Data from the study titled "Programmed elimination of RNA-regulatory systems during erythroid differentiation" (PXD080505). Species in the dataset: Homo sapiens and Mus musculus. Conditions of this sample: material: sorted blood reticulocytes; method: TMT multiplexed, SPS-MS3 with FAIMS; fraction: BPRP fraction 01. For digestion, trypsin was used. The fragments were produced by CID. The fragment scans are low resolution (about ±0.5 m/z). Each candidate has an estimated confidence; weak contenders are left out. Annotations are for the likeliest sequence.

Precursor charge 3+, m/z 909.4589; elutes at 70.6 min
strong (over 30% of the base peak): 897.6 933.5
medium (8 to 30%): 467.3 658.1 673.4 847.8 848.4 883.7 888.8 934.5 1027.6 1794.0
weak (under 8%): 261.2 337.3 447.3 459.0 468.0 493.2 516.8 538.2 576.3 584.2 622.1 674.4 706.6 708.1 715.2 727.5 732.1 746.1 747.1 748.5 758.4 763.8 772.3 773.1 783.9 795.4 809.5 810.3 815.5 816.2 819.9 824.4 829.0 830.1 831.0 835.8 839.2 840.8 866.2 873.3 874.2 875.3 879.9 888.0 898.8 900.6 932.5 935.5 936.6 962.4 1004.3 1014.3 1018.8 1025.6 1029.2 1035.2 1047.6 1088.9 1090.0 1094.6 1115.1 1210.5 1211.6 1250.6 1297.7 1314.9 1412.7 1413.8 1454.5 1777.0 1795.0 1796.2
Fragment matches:
m/z 933.5: y6
m/z 897.6: b16^2
m/z 934.5: y6 iso1
m/z 467.3: y6^2
m/z 673.4: y4
m/z 1027.6: b18^2
m/z 658.1: y10^2
m/z 883.7: b8-NH3
m/z 1794.0: b16
m/z 847.8: b15^2
m/z 888.8: b16-H2O^2
m/z 337.3: y4^2
m/z 1795.0: b16 iso1
m/z 674.4: y4 iso1
m/z 1412.7: b12
m/z 1018.8: b18-H2O^2
m/z 1210.5: b10
m/z 447.3: y2
m/z 1211.6: b10 iso1
m/z 1047.6: b9
m/z 840.8: y13^2
m/z 576.3: y3
m/z 839.2: b15-H2O^2
m/z 1413.8: b12 iso1
Best candidate: RGPFELEAFYSDPQGVPYPEAK(tmt) (very strong)
Modifications: a TMT 6/10/11-plex tag on K22
Elemental formula: C124[13C]4H185N28[15N]O37
Theoretical neutral mass: 2725.3591 Da
Bonds covered: 8 of 21
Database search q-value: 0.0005
Neutral mass: 2725.355 Da